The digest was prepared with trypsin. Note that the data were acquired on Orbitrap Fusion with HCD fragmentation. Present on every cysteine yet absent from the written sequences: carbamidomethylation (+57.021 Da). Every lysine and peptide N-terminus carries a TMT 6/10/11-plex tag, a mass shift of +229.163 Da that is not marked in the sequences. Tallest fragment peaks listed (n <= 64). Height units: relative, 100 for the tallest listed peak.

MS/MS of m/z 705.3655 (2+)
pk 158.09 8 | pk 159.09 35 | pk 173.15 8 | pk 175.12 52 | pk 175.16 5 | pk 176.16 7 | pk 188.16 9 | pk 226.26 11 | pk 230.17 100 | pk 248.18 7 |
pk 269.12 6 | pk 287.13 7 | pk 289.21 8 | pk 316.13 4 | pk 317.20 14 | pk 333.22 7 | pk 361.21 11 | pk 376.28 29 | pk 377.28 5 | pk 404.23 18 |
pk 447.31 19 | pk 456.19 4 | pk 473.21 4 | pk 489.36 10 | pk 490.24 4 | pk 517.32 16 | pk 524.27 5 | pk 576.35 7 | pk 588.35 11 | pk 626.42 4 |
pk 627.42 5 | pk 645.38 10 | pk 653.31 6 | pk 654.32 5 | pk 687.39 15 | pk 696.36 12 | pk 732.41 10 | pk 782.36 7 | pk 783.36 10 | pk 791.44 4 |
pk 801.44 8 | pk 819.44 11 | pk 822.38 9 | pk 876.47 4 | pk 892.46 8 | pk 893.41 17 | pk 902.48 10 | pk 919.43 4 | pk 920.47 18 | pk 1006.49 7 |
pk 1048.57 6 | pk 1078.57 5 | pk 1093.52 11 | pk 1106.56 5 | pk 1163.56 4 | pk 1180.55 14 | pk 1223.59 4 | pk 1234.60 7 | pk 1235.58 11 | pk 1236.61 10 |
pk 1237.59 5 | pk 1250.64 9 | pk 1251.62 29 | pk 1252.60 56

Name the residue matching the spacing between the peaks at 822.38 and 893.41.
That is a gap of 71.03, so it matches alanine (A) (residue mass 71.04).

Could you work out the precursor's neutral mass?
The calculation (m/z − 1.00728) × 2 returns 1408.716 Da.

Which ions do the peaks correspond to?
175.12: y_1; 490.24: y_3; 822.38: y_7; 893.41: y_8; 1006.49: y_9; 1093.52: y_10; 317.20: b_1; 404.23: b_2; 517.32: b_3; 588.35: b_4; 645.38: b_5; 732.41: b_6; 819.44: b_7; 1106.56: b_9; 158.09: y_1-NH3; 287.13: y_2-NH3; 473.21: y_3-NH3; 801.44: b_7-H2O; 902.48: b_8-H2O; 289.21: a_1; 791.44: a_7; 1078.57: a_9; 696.36: precursor-H2O++; 159.09: imm(W); 230.17: cleaved tag

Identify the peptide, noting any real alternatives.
{"SSIAGSSTWER": "99%"}

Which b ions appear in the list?
b1, b2, b3, b4, b5, b6, b7 and b9.

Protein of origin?
Equilibrative nucleoside transporter 1 (SLC29A1, Q99808), residues 316 to 326.